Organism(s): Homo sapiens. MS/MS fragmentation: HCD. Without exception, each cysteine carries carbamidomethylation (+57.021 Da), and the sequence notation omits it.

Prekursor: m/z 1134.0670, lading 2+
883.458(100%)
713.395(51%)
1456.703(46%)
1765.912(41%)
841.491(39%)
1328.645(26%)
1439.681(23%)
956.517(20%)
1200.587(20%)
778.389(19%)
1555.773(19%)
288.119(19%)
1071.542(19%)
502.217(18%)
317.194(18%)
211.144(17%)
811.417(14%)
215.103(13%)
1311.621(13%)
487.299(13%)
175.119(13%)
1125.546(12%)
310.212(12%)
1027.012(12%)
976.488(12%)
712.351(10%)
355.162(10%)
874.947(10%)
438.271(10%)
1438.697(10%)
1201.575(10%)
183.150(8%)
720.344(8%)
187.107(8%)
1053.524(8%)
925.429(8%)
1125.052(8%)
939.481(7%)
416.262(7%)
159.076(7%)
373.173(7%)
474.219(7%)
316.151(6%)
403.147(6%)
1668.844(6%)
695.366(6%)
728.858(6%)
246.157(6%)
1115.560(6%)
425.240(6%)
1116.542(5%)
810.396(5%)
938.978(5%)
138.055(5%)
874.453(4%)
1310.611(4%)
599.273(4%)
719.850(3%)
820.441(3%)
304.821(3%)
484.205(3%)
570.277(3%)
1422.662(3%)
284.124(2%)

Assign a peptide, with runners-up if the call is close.
1. DVTGEPLVQQEDDKPEAVAAR	near certain, 99%

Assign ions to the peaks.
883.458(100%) y16++
713.395(51%) y7
1456.703(46%) y13
1765.912(41%) y16
841.491(39%) y8
1328.645(26%) y12
1439.681(23%) y13-NH3
956.517(20%) y9
1200.587(20%) y11
778.389(19%) y14++
1555.773(19%) y14
288.119(19%) TGE internal
1071.542(19%) y10
502.217(18%) b5
317.194(18%) y3
211.144(17%) PL internal
811.417(14%) b8
215.103(13%) b2
1311.621(13%) unassigned
487.299(13%) y5
175.119(13%) y1
1125.546(12%) p-NH3++
310.212(12%) PLV internal
1027.012(12%) y19++
976.488(12%) y18++
712.351(10%) b7
355.162(10%) b4-H2O
874.947(10%) y16-NH3++
438.271(10%) PLVQ internal
1438.697(10%) y13-H2O
1201.575(10%) unassigned
183.150(8%) PL-CO internal
720.344(8%) y13-NH3++
187.107(8%) a2
1053.524(8%) y10-H2O
925.429(8%) unassigned
1125.052(8%) p-H2O++
939.481(7%) b9
416.262(7%) y4
159.076(7%) TG internal
373.173(7%) b4
474.219(7%) a5
316.151(6%) b3
403.147(6%) unassigned
1668.844(6%) y15
695.366(6%) unassigned
728.858(6%) y13++
246.157(6%) y2
1115.560(6%) unassigned
425.240(6%) unassigned
1116.542(5%) unassigned
810.396(5%) unassigned
938.978(5%) y17-H2O++
138.055(5%) unassigned
874.453(4%) y16-H2O++
1310.611(4%) unassigned
599.273(4%) b6
719.850(3%) y13-H2O++
820.441(3%) unassigned
304.821(3%) unassigned
484.205(3%) b5-H2O
570.277(3%) unassigned
1422.662(3%) unassigned
284.124(2%) GEP internal

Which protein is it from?
Adenylate kinase 4, mitochondrial (AK4, P27144), residues 150 to 170.

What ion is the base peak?
m/z 883.458 represents y16++, namely the last 16 residues (PLVQQEDDKPEAVAAR), charge 2+.